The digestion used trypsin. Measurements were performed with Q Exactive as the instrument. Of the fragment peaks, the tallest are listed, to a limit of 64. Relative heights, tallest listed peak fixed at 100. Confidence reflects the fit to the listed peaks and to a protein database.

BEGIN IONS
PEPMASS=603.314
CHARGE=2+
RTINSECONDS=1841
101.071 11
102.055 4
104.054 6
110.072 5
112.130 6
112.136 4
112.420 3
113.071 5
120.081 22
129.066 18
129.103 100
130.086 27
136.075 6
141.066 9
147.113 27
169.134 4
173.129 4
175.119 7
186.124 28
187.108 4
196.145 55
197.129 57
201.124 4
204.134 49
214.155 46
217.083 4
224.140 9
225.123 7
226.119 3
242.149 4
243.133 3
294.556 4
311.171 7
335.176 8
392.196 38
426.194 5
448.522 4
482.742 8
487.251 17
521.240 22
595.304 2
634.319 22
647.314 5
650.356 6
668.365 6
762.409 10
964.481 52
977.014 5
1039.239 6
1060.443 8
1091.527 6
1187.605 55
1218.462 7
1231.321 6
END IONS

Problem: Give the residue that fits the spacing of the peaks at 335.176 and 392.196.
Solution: Spacing 57.020 -> glycine (G), residue mass 57.021.

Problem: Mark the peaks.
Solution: 147.113: y1, 204.134: y2, 335.176: y3, 392.196: y4, 521.240: y5, 634.319: y6, 762.409: y7, 964.481: y9, 482.742: y9^2+, 242.149: b2, 129.103: y1-18, 130.086: y1-17, 186.124: y2-18, 187.108: y2-17, 224.140: b2-18, 225.123: b2-17, 311.171: b3-18, 426.194: b4-18, 668.365: b6-17, 101.071: a1, 214.155: a2, 173.129: LS-28 internal, 201.124: LS internal, 243.133: LE internal, 102.055: Imm-E, 104.054: Imm-M

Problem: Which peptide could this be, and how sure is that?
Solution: QLSDKLEGMGK
Estimated confidence: almost certain
Not ruled out: -

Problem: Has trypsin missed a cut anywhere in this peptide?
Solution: The sequence shows 1: after K5.